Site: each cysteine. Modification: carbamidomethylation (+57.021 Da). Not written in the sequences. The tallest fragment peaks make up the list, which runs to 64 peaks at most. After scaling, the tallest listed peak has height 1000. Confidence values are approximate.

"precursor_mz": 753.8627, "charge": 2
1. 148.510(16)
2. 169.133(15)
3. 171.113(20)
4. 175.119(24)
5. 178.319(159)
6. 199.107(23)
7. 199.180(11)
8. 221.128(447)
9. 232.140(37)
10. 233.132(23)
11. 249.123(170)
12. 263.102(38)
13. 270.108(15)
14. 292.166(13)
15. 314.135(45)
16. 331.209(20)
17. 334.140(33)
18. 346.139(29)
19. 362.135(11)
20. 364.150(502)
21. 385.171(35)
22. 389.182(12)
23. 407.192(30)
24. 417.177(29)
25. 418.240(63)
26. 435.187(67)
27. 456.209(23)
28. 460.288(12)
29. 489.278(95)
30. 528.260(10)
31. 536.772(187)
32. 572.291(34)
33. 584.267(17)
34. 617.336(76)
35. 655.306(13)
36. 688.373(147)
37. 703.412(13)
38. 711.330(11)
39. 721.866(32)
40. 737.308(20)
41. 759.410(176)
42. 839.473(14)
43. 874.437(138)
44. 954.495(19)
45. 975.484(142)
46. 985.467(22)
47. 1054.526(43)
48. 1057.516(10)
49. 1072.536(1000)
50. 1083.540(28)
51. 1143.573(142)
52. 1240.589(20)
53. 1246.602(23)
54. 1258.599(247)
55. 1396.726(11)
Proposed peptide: TFDAPTDAAQASVGR, probability 99%
Mods: none
Molecular formula: C63H99N19O24
Share of listed intensity explained: 89%
Backbone bonds with an ion: 13 of 14
Precursor neutral mass: 1505.711 Da
Residues whose order the peaks leave open: T1-F2
Interpreted peaks: internal PT-CO at 171.113, y1 at 175.119, internal PT at 199.107, a2 at 221.128, y2 at 232.140, b2 at 249.123, internal FD at 263.102, internal PTD at 314.135, y3 at 331.209, internal FDA at 334.140, b3-H2O at 346.139, b3 at 364.150, internal DAPT at 385.171, a4 at 407.192, b4-H2O at 417.177, y4 at 418.240, b4 at 435.187, internal PTDAA at 456.209, y5 at 489.278, y11-NH3 2+ at 528.260, y11 2+ at 536.772, y12 2+ at 572.291, internal PTDAAQ at 584.267, y6 at 617.336, y7 at 688.373, y8 at 759.410, y9 at 874.437, y10 at 975.484, y11-H2O at 1054.526, y11 at 1072.536, y12 at 1143.573, y13-H2O at 1240.589, y13 at 1258.599

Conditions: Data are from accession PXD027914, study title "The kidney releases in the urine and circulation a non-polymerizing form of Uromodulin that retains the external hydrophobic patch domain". Proteolysis was carried out with trypsin. Precursor fragmentation: HCD.